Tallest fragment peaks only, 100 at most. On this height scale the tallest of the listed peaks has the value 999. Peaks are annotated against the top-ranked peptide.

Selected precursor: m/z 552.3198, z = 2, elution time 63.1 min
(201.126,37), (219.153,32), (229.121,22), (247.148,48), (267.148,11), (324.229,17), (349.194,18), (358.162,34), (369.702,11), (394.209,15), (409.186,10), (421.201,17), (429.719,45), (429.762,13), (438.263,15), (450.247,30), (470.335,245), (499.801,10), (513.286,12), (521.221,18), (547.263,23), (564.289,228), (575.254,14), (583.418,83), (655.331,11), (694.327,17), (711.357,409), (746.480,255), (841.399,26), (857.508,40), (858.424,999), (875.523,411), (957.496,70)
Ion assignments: y4 = 470.335, y5 = 583.418, y6 = 746.480, y7 = 875.523, y7^2 = 438.263, b2 = 229.121, b3 = 358.162, b4 = 521.221, a2 = 201.126, internal-LPL = 324.229
Call: DIQ(deam)YLPLIK (confident)
Mods: deamidation on Q3
Calculated monoisotopic mass: 1102.6274 Da
Intensity explained: 35%
Cleavages seen: 4 of 8
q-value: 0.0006
Species: Bos taurus
Observed mass: 1102.625 Da
Order taken from the database: D1-I2, P6-K9

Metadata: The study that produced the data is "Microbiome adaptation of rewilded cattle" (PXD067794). Organism: Bos taurus. The study examines the gut microbiome of a herd of rewilded cattle foraging on forest plants, grasses and seaweeds, using metagenomics, metaproteomics and plant DNA sequencing. Faecal samples from one collection period were analysed by metaproteomics to see which forages are digested and how microbial functions look. The sample: material: feces; setting: rewilded free-ranging herd, forest and coastal foraging; extract: microbial cell protein, in-gel tryptic digest. The digest was prepared with trypsin. Mass spectrometer used: timsTOF Pro.